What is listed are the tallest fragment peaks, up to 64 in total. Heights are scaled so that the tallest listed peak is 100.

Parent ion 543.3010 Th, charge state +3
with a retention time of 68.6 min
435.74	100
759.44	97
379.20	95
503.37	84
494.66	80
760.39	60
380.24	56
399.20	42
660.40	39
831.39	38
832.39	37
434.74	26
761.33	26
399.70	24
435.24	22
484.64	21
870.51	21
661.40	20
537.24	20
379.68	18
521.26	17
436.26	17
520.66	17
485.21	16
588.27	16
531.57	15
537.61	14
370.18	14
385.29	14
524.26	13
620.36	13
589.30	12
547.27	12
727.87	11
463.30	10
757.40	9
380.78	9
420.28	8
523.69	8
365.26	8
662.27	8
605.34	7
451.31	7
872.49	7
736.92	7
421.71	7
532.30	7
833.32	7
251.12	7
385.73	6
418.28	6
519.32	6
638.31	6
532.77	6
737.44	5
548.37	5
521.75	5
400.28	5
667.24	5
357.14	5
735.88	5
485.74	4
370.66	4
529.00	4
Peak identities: y4 at 588.27 | y7 at 831.39 | y8 2+ at 484.64 | b1 at 418.28 | b2 at 547.27 | b3 at 660.40 | b4 2+ at 399.20 | b5 2+ at 434.74 | b6 2+ at 463.30 | b7 2+ at 521.26 | b10 2+ at 727.87 | y3-NH3 at 385.29 | a2 at 519.32 | precursor-H2O 3+ at 537.61 | b2 iso1 at 548.37 | b3 iso1 at 661.40
Candidate peptides:
1. (tmtpro)-LELHAGDWQVR (confidence 99%)
Monoisotopic mass: 1626.8803 Da; Precursor mass error: +0.5 ppm; Share of listed intensity explained: 23%; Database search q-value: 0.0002; Source protein: Glycolipid-binding domain-containing protein (KY5_3186c, A0A291Q9U3); Location: 61-71; Protein's organism: Streptomyces formicae; Precursor neutral mass: 1626.881 Da; Order not shown by the fragments: W8-V10

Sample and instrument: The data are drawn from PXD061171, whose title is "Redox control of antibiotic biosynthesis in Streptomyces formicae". Derived from Streptomyces formicae. Sample details: material: whole-cell biomass; medium: SFM agar; time: 5 days growth. Protease used: trypsin. Instrument used: Orbitrap Eclipse. Fragmentation used: CID. MS2 resolution: low (0.5 m/z tolerance).